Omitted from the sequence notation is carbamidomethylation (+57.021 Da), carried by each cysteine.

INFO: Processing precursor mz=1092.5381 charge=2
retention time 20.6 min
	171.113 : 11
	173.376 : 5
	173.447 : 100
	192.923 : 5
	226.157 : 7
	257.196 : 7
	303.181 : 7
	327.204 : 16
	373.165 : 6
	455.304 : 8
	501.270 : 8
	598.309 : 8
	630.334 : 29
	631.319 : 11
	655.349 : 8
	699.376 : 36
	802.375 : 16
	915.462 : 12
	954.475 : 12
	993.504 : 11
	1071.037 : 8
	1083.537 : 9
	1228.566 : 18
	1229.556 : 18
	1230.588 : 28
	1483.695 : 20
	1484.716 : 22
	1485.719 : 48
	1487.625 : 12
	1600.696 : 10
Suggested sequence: TPKKEDPASPW[+31.9898]LGDNVNAGR
Posterior probability: 40%
Alternatives: anything else (prob. 60%)
Peak identities: 171.113 a2 | 226.157 internal PK | 257.196 internal KK | 303.181 y3 | 327.204 b3 | 455.304 b4 | 501.270 internal KKED | 630.334 y6 | 699.376 b6 | 802.375 y8 | 915.462 y9 | 954.475 b9 | 993.504 y18²⁺ | 1083.537 parent-H2O²⁺ | 1230.588 y11 | 1485.719 y14

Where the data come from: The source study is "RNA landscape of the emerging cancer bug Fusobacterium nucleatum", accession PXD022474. The sample was taken from Fusobacterium nucleatum subsp. nucleatum ATCC 23726. Conditions of this sample: strain: ATCC 23726. Enzyme: trypsin. MS instrument: Orbitrap Fusion | fragmentation: HCD.